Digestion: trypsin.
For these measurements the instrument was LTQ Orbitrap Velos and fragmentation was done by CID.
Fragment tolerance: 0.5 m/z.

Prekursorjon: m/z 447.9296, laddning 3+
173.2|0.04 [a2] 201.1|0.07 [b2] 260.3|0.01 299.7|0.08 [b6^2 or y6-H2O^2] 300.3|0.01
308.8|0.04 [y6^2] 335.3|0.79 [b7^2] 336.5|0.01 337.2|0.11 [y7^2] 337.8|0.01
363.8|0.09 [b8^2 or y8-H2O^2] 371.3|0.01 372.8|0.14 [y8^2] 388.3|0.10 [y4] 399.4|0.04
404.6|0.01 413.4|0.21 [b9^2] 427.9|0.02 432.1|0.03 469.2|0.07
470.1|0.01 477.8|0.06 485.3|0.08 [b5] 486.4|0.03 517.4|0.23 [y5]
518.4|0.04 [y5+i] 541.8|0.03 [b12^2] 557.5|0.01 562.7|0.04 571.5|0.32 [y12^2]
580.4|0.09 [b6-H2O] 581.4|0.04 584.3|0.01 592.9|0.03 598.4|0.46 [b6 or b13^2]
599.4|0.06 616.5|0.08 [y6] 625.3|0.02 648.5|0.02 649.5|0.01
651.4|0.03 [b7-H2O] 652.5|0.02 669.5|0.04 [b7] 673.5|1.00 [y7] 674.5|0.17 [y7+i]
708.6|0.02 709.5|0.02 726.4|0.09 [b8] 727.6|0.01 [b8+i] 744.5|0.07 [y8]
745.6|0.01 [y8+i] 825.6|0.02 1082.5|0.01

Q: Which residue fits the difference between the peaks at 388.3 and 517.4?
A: The difference is 129.1, which corresponds to glutamate (E), residue mass 129.0.

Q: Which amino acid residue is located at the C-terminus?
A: Lysine, written K.

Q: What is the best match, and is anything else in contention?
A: TVAVNLAGVEGALK
Reliability: confident

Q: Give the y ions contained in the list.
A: y4, y5, y6, y7, y8 and y12.